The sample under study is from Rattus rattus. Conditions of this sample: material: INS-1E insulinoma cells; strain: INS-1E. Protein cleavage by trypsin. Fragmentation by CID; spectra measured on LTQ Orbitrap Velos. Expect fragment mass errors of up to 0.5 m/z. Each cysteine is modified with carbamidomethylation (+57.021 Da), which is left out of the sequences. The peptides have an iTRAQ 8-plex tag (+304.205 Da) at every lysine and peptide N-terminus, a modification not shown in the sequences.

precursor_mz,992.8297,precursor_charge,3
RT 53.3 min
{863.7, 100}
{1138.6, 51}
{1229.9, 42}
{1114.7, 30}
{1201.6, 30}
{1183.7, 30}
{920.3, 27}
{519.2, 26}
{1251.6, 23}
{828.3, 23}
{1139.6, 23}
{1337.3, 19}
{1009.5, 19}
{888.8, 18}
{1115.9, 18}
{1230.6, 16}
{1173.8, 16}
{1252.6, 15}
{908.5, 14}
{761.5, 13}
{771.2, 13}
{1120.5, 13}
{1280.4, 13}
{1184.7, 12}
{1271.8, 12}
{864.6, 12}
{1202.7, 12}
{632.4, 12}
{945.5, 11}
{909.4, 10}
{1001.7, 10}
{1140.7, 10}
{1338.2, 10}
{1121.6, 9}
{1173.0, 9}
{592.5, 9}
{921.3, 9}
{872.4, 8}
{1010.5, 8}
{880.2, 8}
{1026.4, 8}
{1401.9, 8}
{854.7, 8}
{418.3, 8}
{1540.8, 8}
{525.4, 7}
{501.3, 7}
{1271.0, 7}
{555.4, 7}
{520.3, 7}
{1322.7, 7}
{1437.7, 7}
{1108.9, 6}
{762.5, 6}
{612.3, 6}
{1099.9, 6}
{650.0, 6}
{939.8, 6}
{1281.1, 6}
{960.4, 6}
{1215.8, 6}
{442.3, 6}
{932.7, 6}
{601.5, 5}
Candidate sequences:
  HISTEEISPLENAIETM[Oxidation]ELTNER 0.99
PTMs: oxidation on M17
Elemental formula: C118[13C]7H206N33[15N]O47S
Monoisotopic mass: 2975.4701 Da
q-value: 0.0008
Protein match: Dedicator of cytokinesis 5 (Dock5, A0A8I5ZK89)
Neutral mass: 2975.467 Da
Stretches of unproven order: S3-E5, L10-E11
Ion assignments:
{863.7, 100} <b13^2>
{1138.6, 51} <y9>
{1229.9, 42} <b19^2>
{1114.7, 30} <b7>
{1201.6, 30} <b8>
{1183.7, 30} <b8-H2O>
{920.3, 27} <b14^2>
{519.2, 26} <y4>
{1251.6, 23} <y10>
{828.3, 23} <b12^2>
{1139.6, 23} <y9 M+1>
{1337.3, 19} <b21^2>
{1009.5, 19} <y8>
{888.8, 18} <y15^2>
{1115.9, 18} <b7 M+1>
{1230.6, 16} <unassigned>
{1173.8, 16} <unassigned>
{1252.6, 15} <y10 M+1>
{908.5, 14} <y7>
{761.5, 13} <y6>
{771.2, 13} <b11^2>
{1120.5, 13} <y9-H2O>
{1280.4, 13} <b20^2>
{1184.7, 12} <b8-H2O M+1>
{1271.8, 12} <unassigned>
{864.6, 12} <unassigned>
{1202.7, 12} <b8 M+1>
{632.4, 12} <y5>
{945.5, 11} <unassigned>
{909.4, 10} <y7 M+1>
{1001.7, 10} <b6>
{1140.7, 10} <unassigned>
{1338.2, 10} <unassigned>
{1121.6, 9} <y9-H2O M+1>
{1173.0, 9} <b18^2>
{592.5, 9} <unassigned>
{921.3, 9} <unassigned>
{872.4, 8} <b5>
{1010.5, 8} <y8 M+1>
{880.2, 8} <unassigned>
{1026.4, 8} <unassigned>
{1401.9, 8} <b22^2>
{854.7, 8} <unassigned>
{418.3, 8} <y3>
{1540.8, 8} <b11>
{525.4, 7} <unassigned>
{501.3, 7} <unassigned>
{1271.0, 7} <unassigned>
{555.4, 7} <b2>
{520.3, 7} <y4 M+1>
{1322.7, 7} <y11>
{1437.7, 7} <unassigned>
{1108.9, 6} <unassigned>
{762.5, 6} <y6 M+1>
{612.3, 6} <unassigned>
{1099.9, 6} <unassigned>
{650.0, 6} <b9^2>
{939.8, 6} <unassigned>
{1281.1, 6} <unassigned>
{960.4, 6} <unassigned>
{1215.8, 6} <unassigned>
{442.3, 6} <b1>
{932.7, 6} <unassigned>
{601.5, 5} <b8^2>